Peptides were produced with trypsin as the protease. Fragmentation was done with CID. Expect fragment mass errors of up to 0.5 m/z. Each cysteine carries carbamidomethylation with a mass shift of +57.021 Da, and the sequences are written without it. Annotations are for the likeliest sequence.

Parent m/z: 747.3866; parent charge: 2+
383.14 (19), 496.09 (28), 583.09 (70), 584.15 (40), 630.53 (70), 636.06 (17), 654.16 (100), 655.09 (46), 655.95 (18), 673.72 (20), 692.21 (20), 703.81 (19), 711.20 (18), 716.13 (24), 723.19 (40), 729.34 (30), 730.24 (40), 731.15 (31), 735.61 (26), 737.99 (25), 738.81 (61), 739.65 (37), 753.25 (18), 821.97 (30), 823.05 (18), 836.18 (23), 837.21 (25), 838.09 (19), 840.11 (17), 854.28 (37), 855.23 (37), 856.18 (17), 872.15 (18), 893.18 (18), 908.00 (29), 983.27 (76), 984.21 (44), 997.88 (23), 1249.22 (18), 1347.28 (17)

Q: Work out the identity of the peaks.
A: 383.14 y3, 496.09 y4, 583.09 y5, 654.16 y6, 753.25 y7, 854.28 y8, 983.27 y9, 630.53 y11^2+, 673.72 y12^2+, 840.11 b7, 837.21 y8-17, 723.19 b6-18, 893.18 b8-18, 737.99 precursor-18^2+, 655.09 y6 M+1, 984.21 y9 M+1

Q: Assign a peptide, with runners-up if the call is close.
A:
1) FSFEETVASLHVK (prob. 99%)

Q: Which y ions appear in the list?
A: y3, y4, y5, y6, y7, y8, y9, y11 and y12.

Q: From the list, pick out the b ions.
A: b7.